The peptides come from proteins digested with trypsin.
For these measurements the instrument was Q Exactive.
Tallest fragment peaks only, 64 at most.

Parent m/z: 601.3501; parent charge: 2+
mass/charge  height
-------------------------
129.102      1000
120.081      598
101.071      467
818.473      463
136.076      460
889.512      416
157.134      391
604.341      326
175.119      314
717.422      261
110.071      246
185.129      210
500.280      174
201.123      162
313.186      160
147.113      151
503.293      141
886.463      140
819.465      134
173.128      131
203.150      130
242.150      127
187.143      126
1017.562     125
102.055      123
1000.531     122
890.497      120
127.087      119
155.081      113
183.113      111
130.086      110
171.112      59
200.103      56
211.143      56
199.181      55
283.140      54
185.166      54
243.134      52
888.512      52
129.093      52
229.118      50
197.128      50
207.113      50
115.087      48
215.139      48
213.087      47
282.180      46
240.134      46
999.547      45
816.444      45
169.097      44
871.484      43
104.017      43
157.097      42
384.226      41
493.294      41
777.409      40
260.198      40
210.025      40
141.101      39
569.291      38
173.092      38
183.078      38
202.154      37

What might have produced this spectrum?
ALQATLTSQLR (99%)

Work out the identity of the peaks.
[(101.07, "imm Q"), (157.13, "a(2)"), (175.12, "y(1)"), (185.13, "b(2)"), (313.19, "b(3)"), (384.23, "b(4)"), (500.28, "y(9)-H2O^2"), (503.29, "y(4)"), (604.34, "y(5)"), (717.42, "y(6)"), (818.47, "y(7)"), (889.51, "y(8)"), (999.55, "y(9)-H2O"), (1000.53, "y(9)-NH3"), (1017.56, "y(9)")]

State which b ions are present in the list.
b2, b3 and b4.

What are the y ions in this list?
y1, y4, y5, y6, y7, y8 and y9.

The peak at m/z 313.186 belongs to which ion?
m/z 313.186 is labelled b(3), which refers to the first 3 residues (ALQ), charge 1+.